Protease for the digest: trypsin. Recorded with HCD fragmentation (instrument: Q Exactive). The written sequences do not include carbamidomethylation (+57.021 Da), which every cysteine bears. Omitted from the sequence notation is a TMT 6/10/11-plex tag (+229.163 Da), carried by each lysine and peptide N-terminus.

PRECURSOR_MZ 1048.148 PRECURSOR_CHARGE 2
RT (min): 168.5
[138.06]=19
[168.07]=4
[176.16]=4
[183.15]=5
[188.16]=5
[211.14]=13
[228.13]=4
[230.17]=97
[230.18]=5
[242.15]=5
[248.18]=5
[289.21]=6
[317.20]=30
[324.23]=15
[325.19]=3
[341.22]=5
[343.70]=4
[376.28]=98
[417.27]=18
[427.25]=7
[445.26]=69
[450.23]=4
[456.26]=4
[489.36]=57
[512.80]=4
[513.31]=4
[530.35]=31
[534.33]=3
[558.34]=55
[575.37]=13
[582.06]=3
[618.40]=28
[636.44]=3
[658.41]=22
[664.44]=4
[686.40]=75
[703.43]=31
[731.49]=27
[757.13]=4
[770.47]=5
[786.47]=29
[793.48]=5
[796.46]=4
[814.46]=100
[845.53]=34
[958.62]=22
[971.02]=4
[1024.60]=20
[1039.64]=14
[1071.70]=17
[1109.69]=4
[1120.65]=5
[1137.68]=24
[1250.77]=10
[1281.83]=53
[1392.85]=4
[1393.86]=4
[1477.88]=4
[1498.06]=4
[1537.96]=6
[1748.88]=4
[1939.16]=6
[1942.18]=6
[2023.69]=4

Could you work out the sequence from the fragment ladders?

The 2+ precursor at m/z 1048.148 corresponds to a neutral mass of 2094.281 Da.

y series, reading in from the C-terminus, initial value water plus a proton (19.018):
y1 376.28: +357.26 = K(+229.16)
y2 489.36: +113.08 = L/I
y3 618.40: +129.04 = E
y4 731.49: +113.09 = L/I
y5 845.53: +114.04 = N
y6 958.62: +113.09 = L/I
y7 1071.70: +113.08 = L/I
y9 1281.83: +210.13 = a gap that may be L/I + P (this step gives no order)
y11 1537.96: +256.13 = tentatively Q + Q
Between the last y ion and the whole peptide (MH+): 557.33 = a stretch that the mass alone does not identify

b ions in order from the N-terminus, measured from a proton (1.007):
b1 317.20: +316.19 = S with the terminal +229.16
b2 445.26: +128.06 = Q
b3 558.34: +113.08 = L/I
b4 686.40: +128.06 = Q
b5 814.46: +128.06 = Q
b7 1024.60: +210.14 = a gap that may be L/I + P (this step gives no order)
b8 1137.68: +113.08 = L/I
b9 1250.77: +113.09 = L/I

These singly charged ions give only part of the sequence: SQLQQ{210.14}LLNLELK. Leu and Ile weigh the same, so both are written L.

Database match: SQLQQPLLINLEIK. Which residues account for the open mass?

210.14 = PL (calculated 210.137)
Calculated mass 2094.282 Da; observed 2094.281 Da.

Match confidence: almost certain, 99%
Assigned peaks:
376.28  y(1)
489.36  y(2)
618.40  y(3)
731.49  y(4)
845.53  y(5)
958.62  y(6)
1071.70  y(7)
1281.83  y(9)
1537.96  y(11)
317.20  b(1)
445.26  b(2)
558.34  b(3)
686.40  b(4)
814.46  b(5)
1024.60  b(7)
1137.68  b(8)
1250.77  b(9)
427.25  b(2)-H2O
796.46  b(5)-H2O
1120.65  b(8)-NH3
289.21  a(1)
417.27  a(2)
530.35  a(3)
658.41  a(4)
786.47  a(5)
1109.69  a(8)
1039.64  precursor-NH3++
183.15  internal PL-CO
211.14  internal PL
228.13  internal IN
242.15  internal QL
324.23  internal PLL
341.22  internal LIN
664.44  internal PLLINL
230.17  intact tag